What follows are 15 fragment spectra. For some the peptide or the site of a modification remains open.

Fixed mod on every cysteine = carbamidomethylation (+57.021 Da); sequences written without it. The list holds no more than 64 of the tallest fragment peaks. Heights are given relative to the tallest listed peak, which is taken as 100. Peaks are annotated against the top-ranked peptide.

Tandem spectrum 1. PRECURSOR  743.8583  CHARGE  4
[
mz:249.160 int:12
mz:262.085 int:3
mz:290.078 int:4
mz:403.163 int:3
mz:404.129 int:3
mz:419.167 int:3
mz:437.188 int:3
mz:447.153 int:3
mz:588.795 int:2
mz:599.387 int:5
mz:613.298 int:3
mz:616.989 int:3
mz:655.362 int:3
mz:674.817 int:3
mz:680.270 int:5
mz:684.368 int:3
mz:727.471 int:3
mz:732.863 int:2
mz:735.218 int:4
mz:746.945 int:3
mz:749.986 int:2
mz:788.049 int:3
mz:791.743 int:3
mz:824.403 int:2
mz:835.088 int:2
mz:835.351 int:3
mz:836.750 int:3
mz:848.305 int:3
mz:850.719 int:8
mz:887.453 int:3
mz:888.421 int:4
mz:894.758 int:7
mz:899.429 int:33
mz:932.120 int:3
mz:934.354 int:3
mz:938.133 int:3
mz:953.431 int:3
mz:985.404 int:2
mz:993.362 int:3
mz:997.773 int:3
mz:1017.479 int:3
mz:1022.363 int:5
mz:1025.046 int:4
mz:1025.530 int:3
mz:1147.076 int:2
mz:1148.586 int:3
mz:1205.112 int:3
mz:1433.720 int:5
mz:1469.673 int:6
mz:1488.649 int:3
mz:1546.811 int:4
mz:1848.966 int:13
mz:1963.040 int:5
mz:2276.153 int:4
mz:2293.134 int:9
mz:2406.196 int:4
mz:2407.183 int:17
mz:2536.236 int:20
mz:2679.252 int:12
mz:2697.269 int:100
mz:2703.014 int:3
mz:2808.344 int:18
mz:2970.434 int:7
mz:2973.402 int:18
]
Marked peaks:
249.160 → a2
403.163 → int. ICE
437.188 → b3
588.795 → y9++
599.387 → y5
616.989 → y15+++
680.270 → b5
727.471 → y6
899.429 → y22+++
993.362 → b8-H2O
1025.046 → y17++
1147.076 → y19++
1433.720 → y11
1546.811 → y12
1848.966 → y15
2276.153 → y19-NH3
2293.134 → y19
2407.183 → y20
2536.236 → y21
2679.252 → b22-H2O
2697.269 → b22
ID: YICENQ(+0.98)DSISSKLKECCEKPLLEK (prob. 85%) or YICEN(+0.98)QDSISSKLKECCEKPLLEK (prob. 5%)
Measured neutral mass: 2971.404 Da

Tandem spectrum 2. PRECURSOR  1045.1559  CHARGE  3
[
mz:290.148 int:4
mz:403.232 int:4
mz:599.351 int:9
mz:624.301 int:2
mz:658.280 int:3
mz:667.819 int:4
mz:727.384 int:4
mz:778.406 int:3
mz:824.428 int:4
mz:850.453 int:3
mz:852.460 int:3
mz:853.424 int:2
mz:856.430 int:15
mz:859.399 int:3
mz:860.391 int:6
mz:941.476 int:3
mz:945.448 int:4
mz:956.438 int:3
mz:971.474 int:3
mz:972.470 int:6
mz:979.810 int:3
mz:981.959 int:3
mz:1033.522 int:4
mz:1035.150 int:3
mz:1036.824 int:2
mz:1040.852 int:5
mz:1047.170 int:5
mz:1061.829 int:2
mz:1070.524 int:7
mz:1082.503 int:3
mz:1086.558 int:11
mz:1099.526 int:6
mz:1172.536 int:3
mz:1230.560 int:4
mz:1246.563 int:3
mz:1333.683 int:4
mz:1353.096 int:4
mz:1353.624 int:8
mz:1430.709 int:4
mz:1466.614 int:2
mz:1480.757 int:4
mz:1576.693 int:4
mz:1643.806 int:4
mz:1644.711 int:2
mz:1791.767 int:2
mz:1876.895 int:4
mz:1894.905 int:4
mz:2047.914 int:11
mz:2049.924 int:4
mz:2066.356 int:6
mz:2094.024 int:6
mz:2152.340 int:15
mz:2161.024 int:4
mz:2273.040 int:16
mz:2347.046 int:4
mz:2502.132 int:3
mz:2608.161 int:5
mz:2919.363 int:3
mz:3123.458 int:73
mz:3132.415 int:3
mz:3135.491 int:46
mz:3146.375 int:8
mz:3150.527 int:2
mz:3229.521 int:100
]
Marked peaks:
290.148 → y2
403.232 → y3
599.351 → y5
856.430 → y7
860.391 → b7
956.438 → b8-NH3
971.474 → y8
1082.503 → y9-NH3
1086.558 → b9
1099.526 → y9
1230.560 → y21++
1576.693 → y14
2047.914 → y18
2161.024 → y19
ID: LQETSN(+0.98)WLLSQQQADGSFQDPCPVLDR (prob. 65%) or LQ(+0.98)ETSNWLLSQQQADGSFQDPCPVLDR (prob. 15%) or something unlisted (prob. 20%)
Measured neutral mass: 3132.446 Da

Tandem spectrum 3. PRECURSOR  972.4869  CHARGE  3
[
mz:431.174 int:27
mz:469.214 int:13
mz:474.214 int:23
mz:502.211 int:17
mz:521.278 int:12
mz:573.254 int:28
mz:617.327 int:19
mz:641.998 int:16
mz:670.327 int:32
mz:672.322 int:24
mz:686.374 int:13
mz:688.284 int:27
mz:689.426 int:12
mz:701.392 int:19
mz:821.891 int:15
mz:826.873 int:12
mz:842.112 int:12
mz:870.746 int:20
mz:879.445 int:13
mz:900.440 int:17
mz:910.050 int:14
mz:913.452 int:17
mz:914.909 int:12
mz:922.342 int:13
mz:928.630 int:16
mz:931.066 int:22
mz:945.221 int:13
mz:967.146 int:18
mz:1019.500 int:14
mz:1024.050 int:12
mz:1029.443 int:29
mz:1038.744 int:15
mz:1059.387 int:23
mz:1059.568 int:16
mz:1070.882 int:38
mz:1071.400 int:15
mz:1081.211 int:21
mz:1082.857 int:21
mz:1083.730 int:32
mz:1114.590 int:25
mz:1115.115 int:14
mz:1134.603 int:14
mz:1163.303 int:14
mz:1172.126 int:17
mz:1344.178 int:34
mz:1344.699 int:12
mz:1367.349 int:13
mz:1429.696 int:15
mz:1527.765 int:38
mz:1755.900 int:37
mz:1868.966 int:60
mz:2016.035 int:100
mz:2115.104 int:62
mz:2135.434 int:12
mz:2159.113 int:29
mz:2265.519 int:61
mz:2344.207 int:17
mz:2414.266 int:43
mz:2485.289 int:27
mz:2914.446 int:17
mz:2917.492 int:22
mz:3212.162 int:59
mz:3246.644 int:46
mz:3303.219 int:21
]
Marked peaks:
431.174 → b4
502.211 → b5
573.254 → b6
688.284 → b7
821.891 → y15++
900.440 → b9
1114.590 → y20++
1172.126 → y21++
1344.178 → y25++
1527.765 → y14
1755.900 → y16
1868.966 → y17
2016.035 → y18
2115.104 → y19
2414.266 → y22
2485.289 → y23
ID: VESDAADIVFLIDSSEGVRPDGFAHIR (prob. 90%)
Measured neutral mass: 2914.439 Da
Termini: one end was not made by the enzyme

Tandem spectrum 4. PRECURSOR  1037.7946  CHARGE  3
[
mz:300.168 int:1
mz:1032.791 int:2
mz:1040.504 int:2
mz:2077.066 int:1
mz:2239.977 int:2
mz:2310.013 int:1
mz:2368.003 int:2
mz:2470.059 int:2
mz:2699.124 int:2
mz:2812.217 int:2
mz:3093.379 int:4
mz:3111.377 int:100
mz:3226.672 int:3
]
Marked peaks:
300.168 → b2
2239.977 → y19
2470.059 → y21
2699.124 → y23
2812.217 → y24
3111.377 → precursor
ID: LWLDNTEN(+0.98)DLNQGDDHGFSPLHWACR (prob. 25%) or LWLDNTENDLN(+0.98)QGDDHGFSPLHWACR (prob. 20%) or LWLDNTENDLNQ(+0.98)GDDHGFSPLHWACR (prob. 5%) or something unlisted (prob. 50%)
Measured neutral mass: 3110.362 Da

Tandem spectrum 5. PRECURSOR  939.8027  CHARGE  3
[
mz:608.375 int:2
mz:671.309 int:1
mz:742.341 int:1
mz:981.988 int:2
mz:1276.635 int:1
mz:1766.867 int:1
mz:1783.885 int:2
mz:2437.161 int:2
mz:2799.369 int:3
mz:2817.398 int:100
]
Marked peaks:
608.375 → b6
671.309 → y5
742.341 → y6
981.988 → b17++
1766.867 → y15-NH3
1783.885 → y15
2437.161 → y20
2817.398 → precursor
ID: PAVLQVECHPYLAQNELIAHCQAR (prob. 90%)
Measured neutral mass: 2816.386 Da

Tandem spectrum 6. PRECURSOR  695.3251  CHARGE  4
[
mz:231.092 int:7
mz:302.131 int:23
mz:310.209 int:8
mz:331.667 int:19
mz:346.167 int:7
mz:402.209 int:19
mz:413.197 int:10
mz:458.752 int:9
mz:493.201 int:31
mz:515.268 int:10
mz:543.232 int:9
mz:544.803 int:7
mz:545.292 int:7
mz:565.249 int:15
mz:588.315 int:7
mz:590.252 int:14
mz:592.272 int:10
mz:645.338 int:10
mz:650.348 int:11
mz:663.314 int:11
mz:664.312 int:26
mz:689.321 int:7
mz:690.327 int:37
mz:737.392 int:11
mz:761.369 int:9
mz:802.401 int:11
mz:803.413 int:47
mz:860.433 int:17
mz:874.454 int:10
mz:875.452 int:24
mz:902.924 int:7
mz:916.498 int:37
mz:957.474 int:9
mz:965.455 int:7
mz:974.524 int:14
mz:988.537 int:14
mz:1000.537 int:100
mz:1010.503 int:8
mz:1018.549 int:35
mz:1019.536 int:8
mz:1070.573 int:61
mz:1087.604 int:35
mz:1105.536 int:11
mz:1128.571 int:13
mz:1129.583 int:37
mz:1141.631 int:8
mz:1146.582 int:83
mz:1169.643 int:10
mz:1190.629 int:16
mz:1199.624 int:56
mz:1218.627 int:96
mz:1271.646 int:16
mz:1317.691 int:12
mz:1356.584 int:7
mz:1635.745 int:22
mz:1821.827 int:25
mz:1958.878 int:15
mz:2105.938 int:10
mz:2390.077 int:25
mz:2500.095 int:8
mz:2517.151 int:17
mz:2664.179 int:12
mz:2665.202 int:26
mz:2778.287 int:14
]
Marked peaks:
592.272 → b9-NH3++
737.392 → y7
802.401 → b6-H2O
957.474 → b7
1010.503 → y10
1635.745 → y16
1821.827 → y17
1958.878 → y18
2105.938 → y19
2390.077 → y21
2500.095 → y22-H2O
2665.202 → y23
2778.287 → precursor
ID: LFQFHFHWGSTNEHGSEHTVD(-18.01)GVK (prob. 15%) or LFQFHFHWGSTNEHGS(-18.01)EHTVDGVK (prob. 5%) or LFQFHFHWGSTNEHGSEHT(-18.01)VDGVK (prob. 5%) or something unlisted (prob. 75%)
Measured neutral mass: 2777.271 Da

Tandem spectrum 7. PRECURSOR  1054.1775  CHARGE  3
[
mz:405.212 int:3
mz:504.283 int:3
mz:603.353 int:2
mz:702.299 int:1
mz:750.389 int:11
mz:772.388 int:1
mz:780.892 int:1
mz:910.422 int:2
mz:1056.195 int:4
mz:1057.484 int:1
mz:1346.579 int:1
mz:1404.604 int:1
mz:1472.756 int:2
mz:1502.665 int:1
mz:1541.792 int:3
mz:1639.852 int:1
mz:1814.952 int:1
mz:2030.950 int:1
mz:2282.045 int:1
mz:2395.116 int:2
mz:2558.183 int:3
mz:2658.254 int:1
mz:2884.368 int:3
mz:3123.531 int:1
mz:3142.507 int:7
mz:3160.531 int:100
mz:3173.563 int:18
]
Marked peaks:
405.212 → b3
504.283 → b4
603.353 → b5
702.299 → y13++
750.389 → y7
910.422 → y8
1057.484 → y9
1346.579 → y12
1472.756 → b12
1502.665 → y14
1541.792 → b13-H2O
1814.952 → b16
2030.950 → y19
2282.045 → y21
2395.116 → y22
2558.183 → y23
2884.368 → y26
3160.531 → precursor
ID: YIQVVYLHNN(+0.98)NISVVGSSDFCPPGHNTK (prob. 35%) or YIQVVYLHNNN(+0.98)ISVVGSSDFCPPGHNTK (prob. 35%) or YIQVVYLHN(+0.98)NNISVVGSSDFCPPGHNTK (prob. 25%)
Measured neutral mass: 3159.511 Da

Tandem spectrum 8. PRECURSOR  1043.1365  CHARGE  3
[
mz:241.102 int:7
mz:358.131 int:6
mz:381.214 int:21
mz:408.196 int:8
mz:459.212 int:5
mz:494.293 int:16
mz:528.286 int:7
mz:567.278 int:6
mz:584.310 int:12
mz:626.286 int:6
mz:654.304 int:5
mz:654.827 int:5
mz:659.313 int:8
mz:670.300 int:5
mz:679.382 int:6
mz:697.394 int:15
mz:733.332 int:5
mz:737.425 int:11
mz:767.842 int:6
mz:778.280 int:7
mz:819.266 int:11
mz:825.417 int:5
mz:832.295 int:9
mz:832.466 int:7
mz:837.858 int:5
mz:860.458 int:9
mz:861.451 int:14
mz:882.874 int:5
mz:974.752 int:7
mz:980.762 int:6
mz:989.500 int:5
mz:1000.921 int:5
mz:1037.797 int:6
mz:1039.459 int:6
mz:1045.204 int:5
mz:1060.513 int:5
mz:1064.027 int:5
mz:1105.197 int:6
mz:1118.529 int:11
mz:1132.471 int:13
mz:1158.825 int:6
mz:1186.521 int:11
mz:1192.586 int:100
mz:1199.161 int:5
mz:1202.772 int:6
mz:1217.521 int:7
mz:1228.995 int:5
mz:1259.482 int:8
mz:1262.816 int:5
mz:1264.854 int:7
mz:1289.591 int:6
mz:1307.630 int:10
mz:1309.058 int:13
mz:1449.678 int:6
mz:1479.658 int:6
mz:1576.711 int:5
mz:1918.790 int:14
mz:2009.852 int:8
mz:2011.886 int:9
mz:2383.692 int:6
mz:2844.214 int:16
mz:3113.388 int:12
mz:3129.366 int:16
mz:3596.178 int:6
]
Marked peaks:
381.214 → y3
494.293 → y4
567.278 → b6-NH3
584.310 → b6
654.304 → y12++
679.382 → b7-H2O
697.394 → b7
737.425 → y7
767.842 → y14-NH3++
860.458 → b8
989.500 → b9
1118.529 → b10
1192.586 → y11
1289.591 → y12-H2O
1307.630 → y12
1576.711 → b14
1918.790 → b17-NH3
2009.852 → y18
2844.214 → y25
ID: AVIN(+0.98)GQLYEESENQDEDPNDEGSVLSFK (prob. 80%) or something unlisted (prob. 20%)
Measured neutral mass: 3126.388 Da

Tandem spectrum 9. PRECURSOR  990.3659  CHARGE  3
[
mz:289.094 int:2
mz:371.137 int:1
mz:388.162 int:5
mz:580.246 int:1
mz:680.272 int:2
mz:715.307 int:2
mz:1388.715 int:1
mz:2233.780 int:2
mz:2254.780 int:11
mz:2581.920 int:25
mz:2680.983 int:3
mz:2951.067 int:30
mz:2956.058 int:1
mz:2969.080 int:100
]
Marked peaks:
289.094 → b2
371.137 → b3-NH3
388.162 → b3
580.246 → y5
715.307 → b6
2254.780 → y19
2581.920 → y22
2680.983 → y23
2969.080 → precursor
ID: QCVPTEPCEDAEDDCGNDFQCSTGR plus a sodium ion in place of a proton (+21.982 Da), site not determined (prob. 40%) or something unlisted (prob. 60%)
Measured neutral mass: 2968.076 Da

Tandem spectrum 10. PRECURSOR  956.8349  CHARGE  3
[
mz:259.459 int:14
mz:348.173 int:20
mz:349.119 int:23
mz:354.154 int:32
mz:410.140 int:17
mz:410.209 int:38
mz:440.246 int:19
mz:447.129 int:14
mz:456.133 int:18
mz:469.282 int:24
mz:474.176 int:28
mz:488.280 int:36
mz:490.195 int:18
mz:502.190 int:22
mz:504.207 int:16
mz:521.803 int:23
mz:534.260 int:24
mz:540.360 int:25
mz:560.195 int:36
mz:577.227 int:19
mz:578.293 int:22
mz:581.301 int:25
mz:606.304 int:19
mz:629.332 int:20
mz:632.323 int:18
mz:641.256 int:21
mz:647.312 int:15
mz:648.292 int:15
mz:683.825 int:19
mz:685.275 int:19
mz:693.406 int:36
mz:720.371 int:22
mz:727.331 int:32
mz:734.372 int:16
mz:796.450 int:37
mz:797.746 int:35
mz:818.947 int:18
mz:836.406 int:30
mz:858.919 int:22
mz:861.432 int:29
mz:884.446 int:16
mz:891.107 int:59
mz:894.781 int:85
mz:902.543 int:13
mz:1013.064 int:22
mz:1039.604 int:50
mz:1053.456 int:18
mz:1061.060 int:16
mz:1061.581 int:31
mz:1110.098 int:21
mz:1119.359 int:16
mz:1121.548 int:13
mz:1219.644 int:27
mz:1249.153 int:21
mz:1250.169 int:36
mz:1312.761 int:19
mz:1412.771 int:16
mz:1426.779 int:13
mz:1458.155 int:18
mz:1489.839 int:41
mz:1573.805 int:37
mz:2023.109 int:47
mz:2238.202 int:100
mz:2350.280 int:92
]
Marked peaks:
349.119 → int. SNM(+15.99)
490.195 → int. NM(+15.99)LD
502.190 → b5-NH3
581.301 → y5-NH3
858.919 → b16++
1039.604 → y9
1061.581 → y19++
1110.098 → y20-H2O++
1249.153 → y22++
1489.839 → y13
2023.109 → y18
2350.280 → y21
ID: GISNM(+15.99)LDVN(+0.98)GLFTLSHITQLVLSHNK (prob. 40%) or something unlisted (prob. 60%)
Measured neutral mass: 2867.483 Da

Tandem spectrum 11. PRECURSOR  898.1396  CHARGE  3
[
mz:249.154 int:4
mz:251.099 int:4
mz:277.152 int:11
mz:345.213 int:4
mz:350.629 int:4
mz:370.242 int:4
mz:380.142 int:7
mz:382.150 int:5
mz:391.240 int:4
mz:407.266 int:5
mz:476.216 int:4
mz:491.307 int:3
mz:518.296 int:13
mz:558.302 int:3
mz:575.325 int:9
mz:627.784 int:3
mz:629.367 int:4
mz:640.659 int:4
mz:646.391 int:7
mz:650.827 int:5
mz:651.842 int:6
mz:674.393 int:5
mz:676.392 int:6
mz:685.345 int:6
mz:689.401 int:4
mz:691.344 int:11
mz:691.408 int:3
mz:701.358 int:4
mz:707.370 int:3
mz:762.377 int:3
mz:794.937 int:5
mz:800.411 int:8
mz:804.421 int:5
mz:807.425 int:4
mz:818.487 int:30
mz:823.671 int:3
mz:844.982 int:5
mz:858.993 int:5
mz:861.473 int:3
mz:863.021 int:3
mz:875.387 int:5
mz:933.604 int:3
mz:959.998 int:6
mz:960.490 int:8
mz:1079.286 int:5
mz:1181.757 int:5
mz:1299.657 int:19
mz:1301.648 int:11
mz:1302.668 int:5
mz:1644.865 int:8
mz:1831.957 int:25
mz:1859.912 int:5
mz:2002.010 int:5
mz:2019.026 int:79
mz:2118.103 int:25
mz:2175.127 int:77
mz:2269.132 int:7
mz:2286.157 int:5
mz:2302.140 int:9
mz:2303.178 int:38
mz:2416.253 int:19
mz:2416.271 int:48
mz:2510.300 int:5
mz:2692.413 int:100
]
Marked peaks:
277.152 → b2
518.296 → b4
558.302 → b5-NH3
575.325 → b5
629.367 → y11++
646.391 → a6
674.393 → b6
818.487 → y7
1644.865 → y15
2002.010 → y18-NH3
2019.026 → y18
2118.103 → y19
2175.127 → y20
2286.157 → y21-NH3
2303.178 → y21
2416.253 → y22
2692.413 → precursor
ID: YILQGVTSWGLGCARPN(+0.98)KPGVYVR (prob. 85%) or something unlisted (prob. 15%)
Measured neutral mass: 2691.397 Da

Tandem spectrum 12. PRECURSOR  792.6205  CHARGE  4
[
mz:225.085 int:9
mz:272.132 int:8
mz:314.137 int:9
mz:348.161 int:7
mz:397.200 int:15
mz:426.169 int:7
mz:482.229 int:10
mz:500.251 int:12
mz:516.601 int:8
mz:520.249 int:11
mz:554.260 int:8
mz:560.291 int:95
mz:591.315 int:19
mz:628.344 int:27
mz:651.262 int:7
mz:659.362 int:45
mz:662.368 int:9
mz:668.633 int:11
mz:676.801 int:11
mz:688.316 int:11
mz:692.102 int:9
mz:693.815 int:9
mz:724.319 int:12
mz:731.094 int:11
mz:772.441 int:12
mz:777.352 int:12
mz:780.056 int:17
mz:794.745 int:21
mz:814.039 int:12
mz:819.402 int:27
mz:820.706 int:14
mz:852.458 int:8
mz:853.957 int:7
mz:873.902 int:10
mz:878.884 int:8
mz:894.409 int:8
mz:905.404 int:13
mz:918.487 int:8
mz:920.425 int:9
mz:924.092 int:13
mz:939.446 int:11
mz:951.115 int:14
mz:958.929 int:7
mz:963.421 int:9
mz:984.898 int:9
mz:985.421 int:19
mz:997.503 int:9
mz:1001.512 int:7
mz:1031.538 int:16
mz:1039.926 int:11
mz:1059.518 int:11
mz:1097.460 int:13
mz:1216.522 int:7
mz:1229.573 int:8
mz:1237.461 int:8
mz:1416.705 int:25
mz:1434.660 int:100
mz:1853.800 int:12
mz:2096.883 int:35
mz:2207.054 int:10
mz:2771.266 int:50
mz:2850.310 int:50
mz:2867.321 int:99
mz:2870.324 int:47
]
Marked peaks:
397.200 → b4
560.291 → y4
659.362 → y5
772.441 → y6
894.409 → b9
997.503 → y8-H2O
1229.573 → y21++
1434.660 → y25++
2771.266 → y24
2850.310 → y25-H2O
ID: DLAPPSEPSESFQEHTVDGEN(+0.98)QIVFTHR (prob. 35%) or DLAPPSEPSESFQ(+0.98)EHTVDGENQIVFTHR (prob. 30%) or DLAPPSEPSESFQEHTVDGENQ(+0.98)IVFTHR (prob. 15%) or something unlisted (prob. 20%)
Measured neutral mass: 3166.453 Da

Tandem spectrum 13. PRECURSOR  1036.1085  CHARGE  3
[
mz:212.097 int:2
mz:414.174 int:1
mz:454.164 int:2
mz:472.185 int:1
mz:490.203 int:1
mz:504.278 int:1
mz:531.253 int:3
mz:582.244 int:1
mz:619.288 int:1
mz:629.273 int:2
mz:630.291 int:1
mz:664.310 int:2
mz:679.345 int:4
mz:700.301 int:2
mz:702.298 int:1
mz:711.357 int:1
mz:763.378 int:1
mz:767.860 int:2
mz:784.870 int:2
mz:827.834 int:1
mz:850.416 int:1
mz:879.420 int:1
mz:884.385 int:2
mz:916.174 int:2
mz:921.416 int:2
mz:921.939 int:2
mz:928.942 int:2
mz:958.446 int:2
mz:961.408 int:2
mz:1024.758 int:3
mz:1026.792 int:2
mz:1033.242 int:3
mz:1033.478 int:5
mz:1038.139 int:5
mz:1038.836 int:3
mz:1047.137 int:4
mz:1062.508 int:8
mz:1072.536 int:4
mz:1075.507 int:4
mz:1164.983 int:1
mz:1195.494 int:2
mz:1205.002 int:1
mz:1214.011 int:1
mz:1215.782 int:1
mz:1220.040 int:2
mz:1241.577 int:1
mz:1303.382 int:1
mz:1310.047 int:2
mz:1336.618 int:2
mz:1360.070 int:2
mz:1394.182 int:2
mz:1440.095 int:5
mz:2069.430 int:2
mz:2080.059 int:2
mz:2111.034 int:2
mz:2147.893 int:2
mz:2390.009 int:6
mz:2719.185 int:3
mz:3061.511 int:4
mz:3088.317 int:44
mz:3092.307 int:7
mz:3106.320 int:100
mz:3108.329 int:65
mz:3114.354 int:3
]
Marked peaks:
472.185 → b4-NH3
504.278 → y4
531.253 → y9++
664.310 → y5
700.301 → b6-NH3
763.378 → y6
827.834 → b14-H2O++
850.416 → y7
1195.494 → y20++
1360.070 → y23++
1440.095 → y24++
2390.009 → y20
2719.185 → y23
3106.320 → precursor
ID: QVCTDINECETGQHNCVPNSVCIN(+0.98)TR (prob. 80%) or something unlisted (prob. 20%)
Measured neutral mass: 3105.304 Da

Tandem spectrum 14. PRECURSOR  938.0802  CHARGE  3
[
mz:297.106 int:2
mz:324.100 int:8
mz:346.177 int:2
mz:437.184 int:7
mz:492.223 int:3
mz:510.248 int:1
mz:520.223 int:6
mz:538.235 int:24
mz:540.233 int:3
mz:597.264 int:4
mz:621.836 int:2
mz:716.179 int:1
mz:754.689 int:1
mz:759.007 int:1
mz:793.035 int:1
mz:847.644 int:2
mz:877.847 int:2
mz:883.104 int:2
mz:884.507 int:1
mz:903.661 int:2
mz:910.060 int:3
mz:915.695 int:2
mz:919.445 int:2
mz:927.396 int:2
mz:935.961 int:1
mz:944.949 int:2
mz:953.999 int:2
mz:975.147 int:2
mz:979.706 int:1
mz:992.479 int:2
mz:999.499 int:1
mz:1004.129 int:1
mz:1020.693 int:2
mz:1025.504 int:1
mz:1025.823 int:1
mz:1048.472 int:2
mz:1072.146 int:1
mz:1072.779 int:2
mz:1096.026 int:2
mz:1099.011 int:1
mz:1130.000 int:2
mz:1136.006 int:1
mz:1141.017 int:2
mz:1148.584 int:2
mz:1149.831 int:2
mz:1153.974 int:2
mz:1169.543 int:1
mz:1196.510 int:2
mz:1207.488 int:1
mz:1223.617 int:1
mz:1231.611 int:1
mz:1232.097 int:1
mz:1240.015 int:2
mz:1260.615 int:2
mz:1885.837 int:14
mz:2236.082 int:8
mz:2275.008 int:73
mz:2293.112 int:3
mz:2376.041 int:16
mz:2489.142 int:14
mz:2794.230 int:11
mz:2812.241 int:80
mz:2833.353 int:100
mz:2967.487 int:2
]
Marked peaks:
324.100 → b2
437.184 → b3
520.223 → b4-H2O
538.235 → b4
927.396 → b7
1885.837 → y16
2275.008 → y19
2376.041 → y20
2489.142 → y21
2812.241 → precursor
ID: YCLTPEYPELGEPAHNHHAHNYY (prob. 60%) or something unlisted (prob. 40%)
Measured neutral mass: 2811.219 Da

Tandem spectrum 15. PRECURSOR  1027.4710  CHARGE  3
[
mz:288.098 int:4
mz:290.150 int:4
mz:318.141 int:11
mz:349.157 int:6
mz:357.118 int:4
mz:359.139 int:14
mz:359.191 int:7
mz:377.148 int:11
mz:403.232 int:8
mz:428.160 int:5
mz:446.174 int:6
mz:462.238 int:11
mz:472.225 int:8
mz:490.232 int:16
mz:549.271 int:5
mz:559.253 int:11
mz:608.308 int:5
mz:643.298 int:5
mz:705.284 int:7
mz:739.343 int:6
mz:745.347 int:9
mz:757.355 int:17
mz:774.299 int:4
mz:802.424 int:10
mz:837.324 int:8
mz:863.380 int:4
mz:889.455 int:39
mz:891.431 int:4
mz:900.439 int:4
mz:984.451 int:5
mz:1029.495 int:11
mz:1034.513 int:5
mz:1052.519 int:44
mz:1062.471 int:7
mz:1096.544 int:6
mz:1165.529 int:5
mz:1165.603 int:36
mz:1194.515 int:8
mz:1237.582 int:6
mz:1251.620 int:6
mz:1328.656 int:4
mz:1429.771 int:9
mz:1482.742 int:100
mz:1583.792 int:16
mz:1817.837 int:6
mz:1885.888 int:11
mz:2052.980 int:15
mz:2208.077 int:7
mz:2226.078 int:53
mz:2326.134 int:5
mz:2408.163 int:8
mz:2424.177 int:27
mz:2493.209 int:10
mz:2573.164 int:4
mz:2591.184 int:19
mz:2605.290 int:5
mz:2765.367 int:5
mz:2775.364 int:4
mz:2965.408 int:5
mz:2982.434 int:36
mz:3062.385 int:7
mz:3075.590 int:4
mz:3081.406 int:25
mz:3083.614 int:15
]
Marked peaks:
349.157 → a4
359.139 → b4-H2O
359.191 → int. SSAI
377.148 → b4
462.238 → a5
472.225 → b5-H2O
490.232 → b5
559.253 → b6-H3PO4
643.298 → int. PEISSE
757.355 → b8-H3PO4
802.424 → y7
837.324 → b8-H2O
889.455 → y8
891.431 → y16-H2O++
900.439 → y16++
1034.513 → y9-H2O
1052.519 → y9
1096.544 → b11-H3PO4
1165.603 → y10
1194.515 → b11
1328.656 → y11
1482.742 → y13
1583.792 → y14
1817.837 → b18-H3PO4
2208.077 → y20-H2O
2226.078 → y20
2424.177 → y22
2493.209 → y23-H3PO4
2573.164 → y23-H2O
2591.184 → y23
ID: MSSAIS(+79.97)PTPEISSETPGYIYSSNFHAVK (prob. 75%) or MSSAISPT(+79.97)PEISSETPGYIYSSNFHAVK (prob. 10%) or something unlisted (prob. 15%)
Measured neutral mass: 3079.391 Da

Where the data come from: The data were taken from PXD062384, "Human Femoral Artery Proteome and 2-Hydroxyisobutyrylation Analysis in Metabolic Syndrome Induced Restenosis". Sampled organism(s): Homo sapiens. Proteins were digested with trypsin. Spectra were acquired on timsTOF Pro. Peaks come from MaxQuant's processed lists, in which most multiply charged fragments are given as 1+.